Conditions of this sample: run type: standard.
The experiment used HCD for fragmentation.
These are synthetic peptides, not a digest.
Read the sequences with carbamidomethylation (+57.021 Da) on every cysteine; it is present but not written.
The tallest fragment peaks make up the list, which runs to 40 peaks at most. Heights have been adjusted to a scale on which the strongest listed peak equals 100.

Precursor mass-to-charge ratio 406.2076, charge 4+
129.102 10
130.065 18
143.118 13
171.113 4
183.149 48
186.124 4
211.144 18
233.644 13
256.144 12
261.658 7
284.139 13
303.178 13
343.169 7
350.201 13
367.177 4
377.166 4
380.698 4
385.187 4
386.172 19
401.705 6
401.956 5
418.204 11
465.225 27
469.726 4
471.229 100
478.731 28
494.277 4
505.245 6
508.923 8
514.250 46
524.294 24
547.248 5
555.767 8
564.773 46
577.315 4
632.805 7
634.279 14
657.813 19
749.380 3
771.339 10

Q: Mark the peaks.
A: 183.149 is a2; 186.124 is int GK; 211.144 is b2; 256.144 is int PW-CO; 284.139 is int PW; 303.178 is y3; 343.169 is y10+++; 367.177 is int PWT-H2O; 377.166 is y7-H2O++; 385.187 is int PWT; 386.172 is y7++; 401.705 is parent-H2O++++; 401.956 is parent-H2O++++ 13C; 418.204 is y4; 469.726 is y9-H2O++; 471.229 is y13+++; 478.731 is y9++; 494.277 is b4; 505.245 is y10-H2O++; 508.923 is y14+++; 514.250 is y10++; 547.248 is y5; 555.767 is y11-H2O++; 564.773 is y11++; 577.315 is b5-H2O; 634.279 is y6; 657.813 is y12++; 771.339 is y7

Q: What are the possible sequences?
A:
  PLPWTAGKHSEDGAR, probability 0.99

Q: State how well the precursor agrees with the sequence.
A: Calc. m/z 406.2075, error +0.3 ppm.

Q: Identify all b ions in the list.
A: b2 and b4.

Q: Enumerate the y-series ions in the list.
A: y3, y4, y5, y6, y7, y9, y10, y11, y12, y13 and y14.